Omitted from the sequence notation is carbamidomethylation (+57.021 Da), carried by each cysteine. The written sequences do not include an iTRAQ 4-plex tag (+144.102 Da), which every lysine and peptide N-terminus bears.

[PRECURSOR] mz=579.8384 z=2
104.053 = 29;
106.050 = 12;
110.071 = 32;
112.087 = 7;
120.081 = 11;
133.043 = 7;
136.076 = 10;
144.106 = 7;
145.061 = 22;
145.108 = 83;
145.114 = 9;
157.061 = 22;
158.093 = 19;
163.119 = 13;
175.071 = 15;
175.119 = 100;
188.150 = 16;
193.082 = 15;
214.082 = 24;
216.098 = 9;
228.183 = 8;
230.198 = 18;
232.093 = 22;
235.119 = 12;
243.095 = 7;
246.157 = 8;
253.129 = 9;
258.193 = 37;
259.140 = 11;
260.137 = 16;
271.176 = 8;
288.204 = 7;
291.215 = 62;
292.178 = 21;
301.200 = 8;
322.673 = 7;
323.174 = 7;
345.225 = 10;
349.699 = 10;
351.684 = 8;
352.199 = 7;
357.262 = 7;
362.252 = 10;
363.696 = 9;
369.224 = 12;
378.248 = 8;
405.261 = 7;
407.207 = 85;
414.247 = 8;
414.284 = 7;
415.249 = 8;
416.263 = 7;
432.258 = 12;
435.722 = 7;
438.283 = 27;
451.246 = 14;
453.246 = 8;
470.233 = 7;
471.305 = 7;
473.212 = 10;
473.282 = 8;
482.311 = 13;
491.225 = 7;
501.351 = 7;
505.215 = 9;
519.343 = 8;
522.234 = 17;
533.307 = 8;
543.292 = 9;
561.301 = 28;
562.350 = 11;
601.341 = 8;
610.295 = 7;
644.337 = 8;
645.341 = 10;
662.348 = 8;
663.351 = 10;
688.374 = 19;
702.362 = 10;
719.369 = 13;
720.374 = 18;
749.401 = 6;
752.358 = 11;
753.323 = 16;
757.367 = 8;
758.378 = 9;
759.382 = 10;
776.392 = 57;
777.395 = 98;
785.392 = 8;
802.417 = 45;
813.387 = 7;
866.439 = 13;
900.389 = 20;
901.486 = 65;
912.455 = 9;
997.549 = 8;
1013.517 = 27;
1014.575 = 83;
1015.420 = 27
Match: LVNSQGQLR (confidence 99%)
Modified residues: only the fixed ones
Cleavages seen: 8 of 8
Protein: Haloacid dehalogenase-like hydrolase domain-containing 5 (Hdhd5, Q91WM2)
Protein positions: 74-82
Organism: Mus musculus
Precursor neutral mass: 1157.662 Da
Order taken from the database: none
Annotation: 175.12 is y1+ | 145.11 is cleaved tag | 901.49 is y8+ | 802.42 is y7+ | 258.19 is b1+ | 158.09 is y1-NH3+ | 688.37 is y6+ | 230.20 is a1+ | 451.25 is y8++ | 473.28 is y4+ | 271.18 is y2-NH3+ | 785.39 is y7-NH3+ | 601.34 is y5+ | 471.31 is b3+ | 416.26 is y3+ | 288.20 is y2+ | 112.09 is imm. R-NH3 | 357.26 is b2+

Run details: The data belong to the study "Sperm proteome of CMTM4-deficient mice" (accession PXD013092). The specimen is from Mus musculus. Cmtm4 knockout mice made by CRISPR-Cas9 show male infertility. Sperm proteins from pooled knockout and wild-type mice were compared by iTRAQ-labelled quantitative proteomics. Sample details: material: sperm; itraq mix: Cmtm4 knockout and wild type. Protein cleavage by trypsin. Mass spectrometer used: Q Exactive.